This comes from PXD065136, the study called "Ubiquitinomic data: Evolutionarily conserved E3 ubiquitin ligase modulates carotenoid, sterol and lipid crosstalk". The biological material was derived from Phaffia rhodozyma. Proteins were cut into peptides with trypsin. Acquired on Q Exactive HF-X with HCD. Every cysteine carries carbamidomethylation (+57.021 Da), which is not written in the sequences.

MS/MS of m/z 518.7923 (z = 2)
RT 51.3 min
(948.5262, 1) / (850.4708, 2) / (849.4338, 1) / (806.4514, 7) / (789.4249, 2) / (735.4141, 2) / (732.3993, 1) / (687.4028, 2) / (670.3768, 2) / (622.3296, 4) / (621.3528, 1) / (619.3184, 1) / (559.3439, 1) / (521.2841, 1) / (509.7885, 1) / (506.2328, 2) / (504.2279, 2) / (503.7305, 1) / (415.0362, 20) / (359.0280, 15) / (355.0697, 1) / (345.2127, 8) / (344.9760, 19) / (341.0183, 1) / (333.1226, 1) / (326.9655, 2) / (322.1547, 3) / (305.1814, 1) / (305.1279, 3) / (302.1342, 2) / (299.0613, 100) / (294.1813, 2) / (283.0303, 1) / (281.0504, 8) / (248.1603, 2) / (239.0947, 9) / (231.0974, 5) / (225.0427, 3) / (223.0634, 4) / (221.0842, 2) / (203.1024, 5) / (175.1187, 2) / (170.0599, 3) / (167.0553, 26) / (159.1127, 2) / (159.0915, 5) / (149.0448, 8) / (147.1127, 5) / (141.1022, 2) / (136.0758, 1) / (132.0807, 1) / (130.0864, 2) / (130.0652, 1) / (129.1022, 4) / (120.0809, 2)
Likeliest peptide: SRFDILGTK, probable
PTMs: none; Molecular formula: C46H77N13O14; Theoretical neutral mass: 1035.5713 Da; Precursor mass error: -1.2 ppm; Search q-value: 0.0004; Protein's organism: Phaffia rhodozyma; Measured neutral mass: 1035.570 Da
Marked peaks: 147.1127 is y1, 129.1022 is y1-H2O, 130.0864 is y1-NH3, 120.0809 is F immonium, 789.4249 is b7, 506.2328 is b4, 248.1603 is y2, 305.1814 is y3, 732.3993 is b6, 619.3184 is b5, 509.7885 is prec-H2O++
Probably co-isolated: TEALTQAFR [z=2] - 175.1187 is y1, 231.0974 is b2, 302.1342 is b3, 521.2841 is y4, 622.3296 is y5, 735.4141 is y6, 806.4514 is y7